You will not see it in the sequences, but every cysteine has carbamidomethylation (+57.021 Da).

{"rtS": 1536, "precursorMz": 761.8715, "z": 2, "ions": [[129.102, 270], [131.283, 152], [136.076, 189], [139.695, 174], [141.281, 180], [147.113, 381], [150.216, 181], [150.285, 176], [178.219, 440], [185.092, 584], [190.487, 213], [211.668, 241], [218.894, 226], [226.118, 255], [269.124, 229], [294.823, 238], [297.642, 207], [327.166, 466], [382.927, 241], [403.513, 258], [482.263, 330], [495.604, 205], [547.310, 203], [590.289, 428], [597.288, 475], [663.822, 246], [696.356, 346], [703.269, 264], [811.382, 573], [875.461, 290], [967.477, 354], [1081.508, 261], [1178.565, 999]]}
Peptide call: AATTPNGVDVN(deam)TYAK
Conf.: 98%
Monoisotopic mass: 1521.7311 Da
Mass error: -1.7 ppm
Share of listed intensity explained: 50%
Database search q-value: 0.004
Protein match: PKD domain containing protein (Fjoh_0603, A5FMD3)
Neutral mass: 1521.728 Da
Order not fixed by the main ion series: A1-T4, G7-V8, T12-A14
Ion assignments:
1178.565	y11
811.382	y7
597.288	y5
327.166	b4-H2O
147.113	y1
967.477	y9
696.356	y6
482.263	y4
129.102	y1-H2O
1081.508	y10
226.118	b3-H2O
269.124	int. PNG
136.076	Imm-Y

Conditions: The sample was taken from Flavobacterium johnsoniae UW101. Experimental condition: strain: UW101; extract: SDS-PAGE gel bands, trypsin digest. Proteins were cut into peptides with trypsin. Instrument: Orbitrap Fusion Lumos.